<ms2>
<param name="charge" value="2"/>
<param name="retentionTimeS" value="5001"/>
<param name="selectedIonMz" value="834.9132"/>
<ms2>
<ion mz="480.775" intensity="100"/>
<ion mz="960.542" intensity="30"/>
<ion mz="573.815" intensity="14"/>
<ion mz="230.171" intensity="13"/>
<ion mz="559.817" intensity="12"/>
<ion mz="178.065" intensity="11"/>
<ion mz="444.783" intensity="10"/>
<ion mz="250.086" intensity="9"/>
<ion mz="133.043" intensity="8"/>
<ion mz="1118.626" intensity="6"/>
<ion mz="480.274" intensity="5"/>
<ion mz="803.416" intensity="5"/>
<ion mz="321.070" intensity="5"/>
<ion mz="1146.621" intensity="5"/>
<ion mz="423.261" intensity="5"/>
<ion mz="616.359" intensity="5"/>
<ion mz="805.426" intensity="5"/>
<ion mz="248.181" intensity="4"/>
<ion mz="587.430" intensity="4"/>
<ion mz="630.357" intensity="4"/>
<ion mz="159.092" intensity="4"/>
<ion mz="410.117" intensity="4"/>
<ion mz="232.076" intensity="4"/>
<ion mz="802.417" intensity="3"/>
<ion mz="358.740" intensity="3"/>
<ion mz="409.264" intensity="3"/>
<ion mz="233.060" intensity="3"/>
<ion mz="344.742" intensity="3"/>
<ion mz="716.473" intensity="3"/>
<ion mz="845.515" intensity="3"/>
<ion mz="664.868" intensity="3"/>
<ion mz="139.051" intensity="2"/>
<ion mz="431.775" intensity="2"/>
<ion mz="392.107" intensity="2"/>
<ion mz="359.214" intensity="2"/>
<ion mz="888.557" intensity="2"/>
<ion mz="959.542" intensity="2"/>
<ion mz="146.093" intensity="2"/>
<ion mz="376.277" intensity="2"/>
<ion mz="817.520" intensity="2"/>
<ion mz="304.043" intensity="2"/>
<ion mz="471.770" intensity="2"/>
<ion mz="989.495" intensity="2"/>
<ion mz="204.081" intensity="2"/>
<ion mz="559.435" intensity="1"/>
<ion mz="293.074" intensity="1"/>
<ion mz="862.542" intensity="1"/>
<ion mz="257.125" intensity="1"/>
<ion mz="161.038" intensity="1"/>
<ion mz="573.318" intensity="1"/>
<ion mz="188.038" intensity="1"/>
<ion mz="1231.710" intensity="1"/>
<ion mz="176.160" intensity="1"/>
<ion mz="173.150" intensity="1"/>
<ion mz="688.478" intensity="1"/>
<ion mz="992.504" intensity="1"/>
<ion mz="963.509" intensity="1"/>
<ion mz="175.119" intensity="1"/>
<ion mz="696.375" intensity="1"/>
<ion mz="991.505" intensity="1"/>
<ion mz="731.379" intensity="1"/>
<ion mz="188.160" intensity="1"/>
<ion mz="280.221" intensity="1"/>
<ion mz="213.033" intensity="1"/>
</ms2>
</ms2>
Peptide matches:
1. (tmt)-K(tmt)EEDWIC(cam)C(cam)A [99%]
Modified residues: a TMT 6/10/11-plex tag on the N-terminus, a TMT 6/10/11-plex tag on K1, carbamidomethylation on C7 and carbamidomethylation on C8
Calculated monoisotopic mass: 1667.8053 Da
Error: +3.9 ppm
Matched intensity: 65%
Bonds covered: 7 of 8
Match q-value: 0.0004
Source protein: Myelin-associated oligodendrocyte basic protein (Mobp, Q9D2P8)
Residues: 56-64
Organism: Mus musculus
Peptide ends: one end was not made by the enzyme
Order not shown by the fragments: C8-A9
Ion assignments: immonium C(cam) (133.043), immonium W (159.092), tag ion (230.171), y2-18 (232.076), y2 (250.086), internal C(cam)C(cam)-28 (293.074), internal C(cam)C(cam) (321.070), y3-18 (392.107), y3 (410.117), b4-18^2 (471.770), b4^2 (480.775), a1 (559.435), b5^2 (573.815), b1 (587.430), b6^2 (630.357), a2 (688.478), b2 (716.473), a3 (817.520), b3 (845.515), b4 (960.542), a5 (1118.626), b5 (1146.621)

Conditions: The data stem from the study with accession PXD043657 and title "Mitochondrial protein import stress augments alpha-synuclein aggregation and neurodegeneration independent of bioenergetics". Material from Mus musculus was analysed. Experimental condition: material: spinal cord, Triton X-100 insoluble fraction; extract: 0.5% Triton X-100 insoluble fraction. Enzyme used for proteolysis: trypsin. Mass spectrometer: Orbitrap Fusion Lumos.